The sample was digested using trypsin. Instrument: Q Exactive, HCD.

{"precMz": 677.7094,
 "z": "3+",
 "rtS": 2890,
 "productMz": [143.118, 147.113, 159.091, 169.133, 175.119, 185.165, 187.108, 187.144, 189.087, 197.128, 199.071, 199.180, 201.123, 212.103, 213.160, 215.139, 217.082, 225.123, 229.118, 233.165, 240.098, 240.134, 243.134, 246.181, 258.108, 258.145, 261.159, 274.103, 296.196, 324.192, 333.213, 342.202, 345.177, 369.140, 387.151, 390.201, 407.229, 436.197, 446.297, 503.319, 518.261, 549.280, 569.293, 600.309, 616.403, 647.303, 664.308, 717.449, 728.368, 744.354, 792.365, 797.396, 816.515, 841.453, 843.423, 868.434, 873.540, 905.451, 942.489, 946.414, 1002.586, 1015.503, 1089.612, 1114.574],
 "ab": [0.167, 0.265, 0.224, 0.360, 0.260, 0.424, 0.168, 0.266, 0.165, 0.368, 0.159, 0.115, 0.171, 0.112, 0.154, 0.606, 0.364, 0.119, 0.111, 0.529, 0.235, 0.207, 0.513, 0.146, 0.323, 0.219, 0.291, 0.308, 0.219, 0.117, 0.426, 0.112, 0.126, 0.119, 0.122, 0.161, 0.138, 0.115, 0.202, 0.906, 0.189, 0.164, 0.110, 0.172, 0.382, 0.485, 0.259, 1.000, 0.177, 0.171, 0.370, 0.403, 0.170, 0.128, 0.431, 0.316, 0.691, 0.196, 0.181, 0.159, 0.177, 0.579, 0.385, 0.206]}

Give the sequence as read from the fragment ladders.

With a charge of 3+, the precursor at m/z 677.7094 amounts to 2030.106 Da as a neutral molecule.

y series, read from the C-terminus, beginning at water plus a proton (19.018):
y1 147.113: +128.095 = K
y2 246.181: +99.068 = V
y3 333.213: +87.032 = S
y4 446.297: +113.084 = L/I
y5 503.319: +57.022 = G
y6 616.403: +113.084 = L/I
y7 717.449: +101.046 = T
y8 816.515: +99.066 = V
y9 873.540: +57.025 = G
y10 1002.586: +129.046 = E
y11 1089.612: +87.026 = S
Gap from the last y ion to MH+: 941.50 = unidentified residues

b ladder from the N-terminus, baseline proton = 1.007:
b2 261.159: +260.152 = tentatively F + L/I, order unknown
b3 390.201: +129.042 = E
b4 518.261: +128.060 = Q
b5 647.303: +129.042 = E
b6 744.354: +97.051 = P
b7 843.423: +99.069 = V
b8 942.489: +99.066 = V

These singly charged ions give only part of the sequence: <260.152>EQEPVVSEGVTLGLSVK. I and L are not distinguished.

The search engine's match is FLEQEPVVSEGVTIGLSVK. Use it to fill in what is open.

FL weighs 260.152, for the gap of 260.152.
Whole peptide: calculated 2030.094 Da, measured 2030.106.

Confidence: 0.99
Ion assignments: y1 (147.11), int PV-CO (169.13), int VS (187.11), int SE-CO (189.09), int PV (197.13), int SE-H2O (199.07), int VT (201.12), y4-NH3++ (215.14), int SE (217.08), int LE-H2O (225.12), a2 (233.17), int EQ-H2O (240.10), int GVT-H2O (240.13), int LE (243.13), y2 (246.18), int EQ (258.11), int GVT (258.15), b2 (261.16), int SEG (274.10), int PVV (296.20), y3 (333.21), int EQE-H2O (369.14), int EQE (387.15), b3 (390.20), y4 (446.30), y5 (503.32), b4 (518.26), int PVVSEG (569.29), y6 (616.40), b5 (647.30), y7 (717.45), b6 (744.35), y8 (816.52), b7 (843.42), y9 (873.54), b8 (942.49), y10 (1002.59), y11 (1089.61)